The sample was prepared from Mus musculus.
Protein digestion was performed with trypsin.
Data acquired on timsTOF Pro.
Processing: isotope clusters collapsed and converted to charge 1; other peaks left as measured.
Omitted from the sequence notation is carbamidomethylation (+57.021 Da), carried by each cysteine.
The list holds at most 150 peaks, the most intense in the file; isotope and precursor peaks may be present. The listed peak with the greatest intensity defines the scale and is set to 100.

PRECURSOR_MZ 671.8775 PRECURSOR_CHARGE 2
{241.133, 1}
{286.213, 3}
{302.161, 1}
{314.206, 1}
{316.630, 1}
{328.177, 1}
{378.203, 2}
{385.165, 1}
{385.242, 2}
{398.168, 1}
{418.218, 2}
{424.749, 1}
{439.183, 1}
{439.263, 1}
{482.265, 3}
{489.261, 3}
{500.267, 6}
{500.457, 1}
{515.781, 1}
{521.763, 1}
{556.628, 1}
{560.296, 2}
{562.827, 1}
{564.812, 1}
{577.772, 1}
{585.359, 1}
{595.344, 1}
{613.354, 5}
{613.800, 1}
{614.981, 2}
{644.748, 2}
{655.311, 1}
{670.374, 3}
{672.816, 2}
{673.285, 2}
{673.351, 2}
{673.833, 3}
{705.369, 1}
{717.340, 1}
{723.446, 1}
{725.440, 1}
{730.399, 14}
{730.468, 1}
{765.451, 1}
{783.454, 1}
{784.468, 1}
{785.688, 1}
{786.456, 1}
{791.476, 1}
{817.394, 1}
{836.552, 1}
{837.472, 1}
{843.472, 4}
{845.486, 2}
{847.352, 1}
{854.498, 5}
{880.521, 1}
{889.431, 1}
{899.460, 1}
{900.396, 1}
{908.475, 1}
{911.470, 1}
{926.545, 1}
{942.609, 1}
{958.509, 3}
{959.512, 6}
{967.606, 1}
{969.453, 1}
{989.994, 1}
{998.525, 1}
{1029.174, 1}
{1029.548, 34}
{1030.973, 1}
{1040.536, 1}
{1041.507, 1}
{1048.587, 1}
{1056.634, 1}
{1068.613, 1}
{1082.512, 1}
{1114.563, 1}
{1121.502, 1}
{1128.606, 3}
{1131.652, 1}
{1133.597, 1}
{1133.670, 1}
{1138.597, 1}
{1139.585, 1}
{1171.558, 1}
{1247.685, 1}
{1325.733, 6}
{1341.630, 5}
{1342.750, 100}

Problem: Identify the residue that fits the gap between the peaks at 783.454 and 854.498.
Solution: Gap: 71.044 | Match: alanine (A) | Residue mass: 71.037

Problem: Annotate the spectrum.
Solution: 418.22: y3+ +WGR; 489.26: y4+ +A; 560.30: y5+ +A; 730.40: y7+ +GL; 843.47: y8+ +I; 958.51: y9+ +D; 1029.55: y10+ +A; 1128.61: y11+ +V; 564.81: y11++; 314.21: b2+ +K(+86.04)V; 385.24: b3+ +A; 500.27: b4+ +D; 613.35: b5+ +I; 783.45: b7+ +GL; 854.50: b8+ +A; 482.27: b4-H2O+; 595.34: b5-H2O+; 765.45: b7-H2O+; 837.47: b8-NH3+; 286.21: a2+; 585.36: a5+; 1342.75: precursor+

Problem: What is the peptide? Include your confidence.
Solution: K(+86.04)VADIGLAAWGR
Probability: 90%

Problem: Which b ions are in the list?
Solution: b2, b3, b4, b5, b7 and b8.

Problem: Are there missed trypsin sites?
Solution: Zero.

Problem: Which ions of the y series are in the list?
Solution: y3, y4, y5, y7, y8, y9, y10 and y11.

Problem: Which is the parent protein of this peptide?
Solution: Adenosylhomocysteinase (Ahcy, P50247), residues 8 to 19 (other genes whose proteins hold it: 2).